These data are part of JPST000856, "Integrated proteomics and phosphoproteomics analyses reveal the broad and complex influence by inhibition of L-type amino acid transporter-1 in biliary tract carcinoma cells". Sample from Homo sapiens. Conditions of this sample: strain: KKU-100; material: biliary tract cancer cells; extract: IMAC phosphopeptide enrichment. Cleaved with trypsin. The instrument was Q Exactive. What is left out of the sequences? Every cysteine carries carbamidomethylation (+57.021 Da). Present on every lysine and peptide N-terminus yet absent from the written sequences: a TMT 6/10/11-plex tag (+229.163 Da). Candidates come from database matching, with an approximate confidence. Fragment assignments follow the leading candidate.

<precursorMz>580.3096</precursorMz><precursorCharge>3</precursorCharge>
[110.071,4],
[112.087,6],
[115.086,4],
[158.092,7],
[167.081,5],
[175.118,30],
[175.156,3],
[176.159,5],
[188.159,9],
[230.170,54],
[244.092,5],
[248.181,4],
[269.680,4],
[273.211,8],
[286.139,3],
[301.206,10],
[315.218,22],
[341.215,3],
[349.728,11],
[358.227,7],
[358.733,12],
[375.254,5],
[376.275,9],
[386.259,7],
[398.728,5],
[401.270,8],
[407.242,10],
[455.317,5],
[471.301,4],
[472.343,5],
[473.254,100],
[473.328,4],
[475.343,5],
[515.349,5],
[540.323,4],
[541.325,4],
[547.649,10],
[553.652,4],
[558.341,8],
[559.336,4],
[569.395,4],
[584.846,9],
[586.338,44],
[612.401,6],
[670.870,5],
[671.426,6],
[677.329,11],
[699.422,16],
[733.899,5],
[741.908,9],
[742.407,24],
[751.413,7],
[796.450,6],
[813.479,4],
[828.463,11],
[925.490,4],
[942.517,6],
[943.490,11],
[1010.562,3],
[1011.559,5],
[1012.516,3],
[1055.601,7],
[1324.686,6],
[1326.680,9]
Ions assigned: 112.09 [R-NH3 immonium], 158.09 [y1-NH3], 175.12 [y1], 230.17 [whole tag], 273.21 [a1], 286.14 [internal GDL], 301.21 [b1], 315.22 [y3(2+)], 349.73 [y4-H3PO4(2+)], 358.23 [b2], 407.24 [y5-H3PO4(2+)], 455.32 [internal PK], 473.25 [b3], 515.35 [y2-NH3], 547.65 [parent-H3PO4(3+)], 558.34 [a4], 584.85 [y8-H3PO4(2+)], 586.34 [b4], 612.40 [y3-NH3], 670.87 [y10-H3PO4(2+)], 671.43 [a5], 699.42 [b5], 813.48 [y5-H3PO4], 828.46 [b6], 942.52 [y6-H3PO4], 943.49 [b7], 1012.52 [b8-H3PO4], 1055.60 [y7-H3PO4]
Sequence: AGDLLEDS(+79.97)PKR - 99%
PTMs: phosphorylation on S8
Formula: C66[13C]8H126N17[15N]2O26P
Precursor error: +0.1 ppm
Intensity explained: 66%
Bond coverage: 9 of 10
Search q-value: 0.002
Source protein: Hepatoma-derived growth factor (HDGF, P51858)
Position in protein: 158-168
Taxon: Homo sapiens
Order not shown by the fragments: P9-K10